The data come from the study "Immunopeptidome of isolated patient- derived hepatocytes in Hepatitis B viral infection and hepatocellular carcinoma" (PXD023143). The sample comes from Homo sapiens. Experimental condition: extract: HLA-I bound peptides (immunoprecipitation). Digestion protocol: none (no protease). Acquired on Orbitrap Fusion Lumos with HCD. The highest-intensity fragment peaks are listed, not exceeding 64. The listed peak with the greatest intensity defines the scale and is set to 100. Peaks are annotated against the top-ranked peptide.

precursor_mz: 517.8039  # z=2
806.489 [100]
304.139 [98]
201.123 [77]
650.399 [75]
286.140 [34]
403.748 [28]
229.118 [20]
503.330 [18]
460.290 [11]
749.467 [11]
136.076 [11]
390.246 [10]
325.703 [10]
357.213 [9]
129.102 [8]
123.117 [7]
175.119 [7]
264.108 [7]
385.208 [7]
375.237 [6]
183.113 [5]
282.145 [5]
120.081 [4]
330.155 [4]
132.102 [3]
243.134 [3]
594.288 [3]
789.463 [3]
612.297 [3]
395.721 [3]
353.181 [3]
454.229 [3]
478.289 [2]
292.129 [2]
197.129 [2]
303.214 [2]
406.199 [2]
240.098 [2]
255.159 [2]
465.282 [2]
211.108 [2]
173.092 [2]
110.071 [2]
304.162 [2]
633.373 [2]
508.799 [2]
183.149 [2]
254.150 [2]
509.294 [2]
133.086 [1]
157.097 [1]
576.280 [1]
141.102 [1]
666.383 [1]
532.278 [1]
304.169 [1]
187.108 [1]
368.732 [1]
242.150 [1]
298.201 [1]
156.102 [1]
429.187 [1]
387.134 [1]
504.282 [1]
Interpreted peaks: 175.119 = y1 | 303.214 = y2 | 390.246 = y3 | 503.330 = y4 | 650.399 = y5 | 325.703 = y5++ | 749.467 = y6 | 375.237 = y6++ | 806.489 = y7 | 403.748 = y7++ | 460.290 = y8++ | 229.118 = b2 | 286.140 = b3 | 385.208 = b4 | 532.278 = b5 | 633.373 = y5-NH3 | 789.463 = y7-NH3 | 211.108 = b2-H2O | 201.123 = a2 | 357.213 = a4 | 504.282 = a5 | 508.799 = p-H2O++ | 509.294 = p-NH3++ | 129.102 = internal GV-CO | 157.097 = internal GV | 120.081 = imm. F
Shortlist:
#1 DIGVFLSKR	very strong, 99%
Mods: none | Share of listed intensity explained: 70% | Bonds covered: 8 of 8 | Observed mass: 1033.593 Da